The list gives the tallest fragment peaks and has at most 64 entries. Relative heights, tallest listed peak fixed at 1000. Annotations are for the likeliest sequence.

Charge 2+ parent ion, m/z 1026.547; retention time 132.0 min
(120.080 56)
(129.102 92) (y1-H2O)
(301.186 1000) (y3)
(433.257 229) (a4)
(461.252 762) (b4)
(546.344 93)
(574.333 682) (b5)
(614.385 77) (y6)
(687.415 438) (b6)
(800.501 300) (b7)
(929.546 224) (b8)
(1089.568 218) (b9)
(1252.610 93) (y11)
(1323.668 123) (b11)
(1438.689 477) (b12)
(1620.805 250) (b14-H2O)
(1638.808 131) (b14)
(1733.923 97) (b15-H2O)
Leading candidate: (-17.03)-QVIHLILEC(+57.02)YADLSLPGK (confident)
PTMs: cyclisation to pyroglutamate on the N-terminus and carbamidomethylation on C9
Calculated monoisotopic mass: 2051.0761 Da
Matched intensity: 97%
Cleavages seen: 10 of 17
Protein: Gem-associated protein 4 (GEMIN4, P57678)
Protein positions: 478-495
Neutral mass: 2051.079 Da
Stretches of unproven order: Q1-H4, Y10-A11, L13-S14, P16-K18

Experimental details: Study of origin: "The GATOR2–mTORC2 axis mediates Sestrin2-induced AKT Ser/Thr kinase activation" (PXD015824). The biological material was derived from Homo sapiens. Experimental condition: strain: HepG2; material: cell lysate; extract: anti-Flag pull-down; time: 24 h after adenovirus. The digesting enzyme was trypsin. Run on Orbitrap Fusion, fragmented with HCD.